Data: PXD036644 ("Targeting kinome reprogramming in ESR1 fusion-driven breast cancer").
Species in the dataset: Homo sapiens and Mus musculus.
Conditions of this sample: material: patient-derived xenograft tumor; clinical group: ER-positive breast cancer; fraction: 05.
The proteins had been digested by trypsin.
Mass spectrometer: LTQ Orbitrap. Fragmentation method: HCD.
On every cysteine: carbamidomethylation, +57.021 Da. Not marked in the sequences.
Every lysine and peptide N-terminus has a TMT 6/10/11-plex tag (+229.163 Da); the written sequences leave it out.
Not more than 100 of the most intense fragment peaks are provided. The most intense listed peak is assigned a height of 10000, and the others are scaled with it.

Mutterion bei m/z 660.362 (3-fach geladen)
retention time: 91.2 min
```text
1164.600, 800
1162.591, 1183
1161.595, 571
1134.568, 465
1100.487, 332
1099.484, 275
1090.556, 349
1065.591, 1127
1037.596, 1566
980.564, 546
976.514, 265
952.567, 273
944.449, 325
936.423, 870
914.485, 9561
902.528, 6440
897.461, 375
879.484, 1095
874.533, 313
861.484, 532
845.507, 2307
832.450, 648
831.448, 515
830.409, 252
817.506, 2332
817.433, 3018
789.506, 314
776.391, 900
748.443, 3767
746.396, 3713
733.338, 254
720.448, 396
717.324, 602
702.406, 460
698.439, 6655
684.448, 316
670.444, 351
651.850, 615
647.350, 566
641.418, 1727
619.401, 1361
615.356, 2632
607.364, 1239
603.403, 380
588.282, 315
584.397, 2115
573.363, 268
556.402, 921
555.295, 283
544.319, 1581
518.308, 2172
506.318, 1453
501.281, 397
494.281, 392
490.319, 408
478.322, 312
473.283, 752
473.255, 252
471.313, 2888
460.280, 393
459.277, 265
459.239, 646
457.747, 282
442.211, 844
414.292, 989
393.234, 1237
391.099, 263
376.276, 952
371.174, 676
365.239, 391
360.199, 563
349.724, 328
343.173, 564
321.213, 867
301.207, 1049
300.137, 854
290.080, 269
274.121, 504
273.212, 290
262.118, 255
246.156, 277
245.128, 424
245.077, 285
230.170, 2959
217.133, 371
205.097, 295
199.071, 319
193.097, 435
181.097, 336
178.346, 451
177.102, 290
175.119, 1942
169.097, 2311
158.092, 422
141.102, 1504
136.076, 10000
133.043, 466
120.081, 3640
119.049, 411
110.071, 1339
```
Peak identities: 175.119: y1 +R | 246.156: y2 +A | 360.199: y3 +N | 473.283: y4 +I | 544.319: y5 +A | 615.356: y6 +A | 746.396: y7 +M | 817.433: y8 +A | 914.485: y9 +P | 457.747: y9^2 | 1134.568: y11 +GY | 301.207: b1 +A | 414.292: b2 +L | 471.313: b3 +G | 584.397: b4 +I | 641.418: b5 +G | 698.439: b6 +G | 845.507: b7 +F | 902.528: b8 +G | 1065.591: b9 +Y | 158.092: y1-NH3 | 343.173: y3-NH3 | 897.461: y9-NH3 | 273.212: a1 | 556.402: a4 | 670.444: a6 | 817.506: a7 | 874.533: a8 | 1037.596: a9 | 141.102: internal PA-CO | 169.097: internal PA | 177.102: internal GF-CO | 205.097: internal GF | 262.118: internal GGF | 274.121: internal AMA | 300.137: internal PAM | 371.174: internal PAMA | 442.211: internal PAMAA | 555.295: internal PAMAAI | 120.081: imm(F) | 136.076: imm(Y) | 230.170: intact tag
Proposed peptides:
* ALGIGGFGYPAMAAINAR - 99%
PTMs: only the fixed ones
Formula: C87[13C]4H144N23[15N]O23S
Matched intensity: 69%
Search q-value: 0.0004
Termini: one end was not made by the enzyme